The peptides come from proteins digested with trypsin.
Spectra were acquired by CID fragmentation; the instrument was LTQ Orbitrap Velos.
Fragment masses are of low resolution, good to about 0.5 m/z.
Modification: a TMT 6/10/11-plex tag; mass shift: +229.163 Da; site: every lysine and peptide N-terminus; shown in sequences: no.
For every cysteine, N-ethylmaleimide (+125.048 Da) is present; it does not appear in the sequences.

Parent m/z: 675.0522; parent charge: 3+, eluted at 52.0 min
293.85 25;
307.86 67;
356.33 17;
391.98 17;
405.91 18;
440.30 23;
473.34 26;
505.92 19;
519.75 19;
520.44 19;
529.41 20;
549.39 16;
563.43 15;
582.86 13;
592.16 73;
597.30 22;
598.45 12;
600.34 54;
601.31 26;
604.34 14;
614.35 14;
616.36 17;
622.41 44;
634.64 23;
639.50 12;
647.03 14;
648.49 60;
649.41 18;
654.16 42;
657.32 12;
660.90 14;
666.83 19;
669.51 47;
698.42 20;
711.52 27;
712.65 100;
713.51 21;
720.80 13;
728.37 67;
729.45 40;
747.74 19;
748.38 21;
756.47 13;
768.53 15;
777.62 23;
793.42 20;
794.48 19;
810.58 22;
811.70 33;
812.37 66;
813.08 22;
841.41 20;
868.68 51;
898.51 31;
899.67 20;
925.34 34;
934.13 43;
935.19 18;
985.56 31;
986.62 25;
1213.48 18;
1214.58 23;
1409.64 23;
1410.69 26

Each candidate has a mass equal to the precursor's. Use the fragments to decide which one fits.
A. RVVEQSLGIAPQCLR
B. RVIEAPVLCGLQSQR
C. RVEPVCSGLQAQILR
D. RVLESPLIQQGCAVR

C = RVEPVCSGLQAQILR. Matching b and y ions: 8 for A, 4 for B, 24 for C and 4 for D.

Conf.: very high
Peak assignments: y4 = 529.41, y5 = 600.34, y6 = 728.37, y7 = 841.41, y8 = 898.51, y9 = 985.56, y10 = 1213.48, y11 2+ = 657.32, y12 = 1409.64, b3 = 614.35, b3 2+ = 307.86, b4 2+ = 356.33, b5 2+ = 405.91, b6 2+ = 519.75, b7 2+ = 563.43, b8 2+ = 592.16, b9 2+ = 648.49, b10 2+ = 712.65, b11 2+ = 748.38, b12 2+ = 812.37, b13 2+ = 868.68, b14 2+ = 925.34, b3-NH3 = 597.30, b5-NH3 = 793.42, b8-H2O 2+ = 582.86, b9-H2O 2+ = 639.50, b5 or y14-H2O 2+ = 810.58, y5 13C = 601.31, y6 13C = 729.45, y8 13C = 899.67